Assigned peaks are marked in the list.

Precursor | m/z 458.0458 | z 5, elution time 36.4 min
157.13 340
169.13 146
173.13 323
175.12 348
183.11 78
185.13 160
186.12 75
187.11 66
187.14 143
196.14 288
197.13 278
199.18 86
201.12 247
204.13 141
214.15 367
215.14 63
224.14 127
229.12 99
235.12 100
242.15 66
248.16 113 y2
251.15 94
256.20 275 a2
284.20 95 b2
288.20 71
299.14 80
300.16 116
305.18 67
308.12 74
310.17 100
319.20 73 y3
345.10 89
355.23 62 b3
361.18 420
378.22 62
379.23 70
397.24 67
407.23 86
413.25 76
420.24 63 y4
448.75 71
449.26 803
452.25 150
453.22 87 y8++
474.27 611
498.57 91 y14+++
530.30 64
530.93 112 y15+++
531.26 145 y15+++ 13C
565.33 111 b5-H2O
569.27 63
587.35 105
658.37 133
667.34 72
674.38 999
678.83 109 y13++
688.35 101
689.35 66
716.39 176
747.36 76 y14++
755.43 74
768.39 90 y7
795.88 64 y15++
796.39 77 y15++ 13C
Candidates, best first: {"(cam)-ILALDLPHGGHLSHGYQTATK": "30%"}

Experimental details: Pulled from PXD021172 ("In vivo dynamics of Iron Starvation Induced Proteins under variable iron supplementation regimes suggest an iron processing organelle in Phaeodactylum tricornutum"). The analysed material came from Phaeodactylum tricornutum. Sample conditions: material: cells. The protein sample was treated with trypsin for digestion. Acquired on Q Exactive Plus.